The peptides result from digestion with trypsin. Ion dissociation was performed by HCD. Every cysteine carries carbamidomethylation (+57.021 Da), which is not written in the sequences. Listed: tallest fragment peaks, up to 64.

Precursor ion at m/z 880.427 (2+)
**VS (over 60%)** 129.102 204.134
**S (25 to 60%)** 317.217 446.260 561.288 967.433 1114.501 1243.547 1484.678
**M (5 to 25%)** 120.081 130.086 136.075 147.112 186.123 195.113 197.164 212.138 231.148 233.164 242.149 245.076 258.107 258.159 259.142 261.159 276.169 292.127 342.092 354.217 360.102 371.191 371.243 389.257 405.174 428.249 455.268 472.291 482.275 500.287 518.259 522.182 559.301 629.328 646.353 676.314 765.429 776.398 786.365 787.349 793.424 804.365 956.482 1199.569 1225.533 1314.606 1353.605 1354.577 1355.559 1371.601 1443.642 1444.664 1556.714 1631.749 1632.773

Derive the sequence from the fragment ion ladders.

The neutral mass is 1758.839 Da for the 2+ precursor at m/z 880.427.

y ladder as read from the C-terminus, with water plus a proton (19.018) as the base:
y1 147.112: +128.094 = K
y2 204.134: +57.022 = G
y3 317.217: +113.083 = L/I
y4 446.260: +129.043 = E
y5 561.288: +115.028 = D
y6 676.314: +115.026 = D
y7 804.365: +128.051 = Q
y8 967.433: +163.068 = Y
y9 1114.501: +147.068 = F
y10 1243.547: +129.046 = E
y11 1371.601: +128.054 = Q
y12 1484.678: +113.077 = L/I
y13 1631.749: +147.071 = F
Between the last y ion and the whole peptide (MH+): 128.10 = K

The b series goes from the N-terminus, and its starting value is a proton (1.007):
b2 276.169: +275.162 = tentatively F + K, order unknown
b3 389.257: +113.088 = L/I
b5 646.353: +257.096 = tentatively C(+57.02) + P, or E + Q, order unknown
b6 793.424: +147.071 = F
b7 956.482: +163.058 = Y
b9 1199.569: +243.087 = tentatively D + Q, or E + N, or G + W, order unknown
b10 1314.606: +115.037 = D
b11 1443.642: +129.036 = E
b12 1556.714: +113.072 = L/I
From: last b ion; to: whole peptide (MH+ - H2O); difference: 185.12 = tentatively G + K, order unknown

For the matched peptide, KFLQEFYQDDELGK, the calculated mass is 1758.846 Da. The steps do not tell L from I, so the letters chosen there are not shown by the ladders.

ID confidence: 0.99
Identified fragments: [(129.102, "y1-18"), (204.134, "y2"), (317.217, "y3"), (1114.501, "y9"), (1243.547, "y10"), (561.288, "y5"), (967.433, "y8"), (1484.678, "y12"), (446.260, "y4"), (676.314, "y6"), (1354.577, "y11-17"), (120.081, "F immonium"), (428.249, "y4-18"), (371.243, "b3-18"), (186.123, "y2-18"), (793.424, "b6"), (242.149, "internal LQ"), (804.365, "y7"), (147.112, "y1"), (787.349, "y7-17"), (130.086, "y1-17"), (1314.606, "b10"), (956.482, "b7"), (136.075, "Y immonium"), (629.328, "b5-17"), (389.257, "b3"), (276.169, "b2"), (500.287, "b4-17"), (1443.642, "b11"), (258.159, "b2-18"), (1225.533, "y10-18"), (1631.749, "y13"), (1371.601, "y11"), (233.164, "internal FL-28"), (360.102, "internal DDE"), (245.076, "internal DE"), (371.191, "internal LQE"), (261.159, "internal FL"), (1199.569, "b9"), (786.365, "y7-18"), (646.353, "b5"), (518.259, "internal FLQE"), (259.142, "b2-17"), (405.174, "internal QEF"), (258.107, "internal QE"), (1556.714, "b12"), (1353.605, "y11-18"), (292.127, "internal YQ"), (522.182, "internal YQDD"), (765.429, "a6"), (342.092, "internal DDE-18"), (776.398, "b6-17")]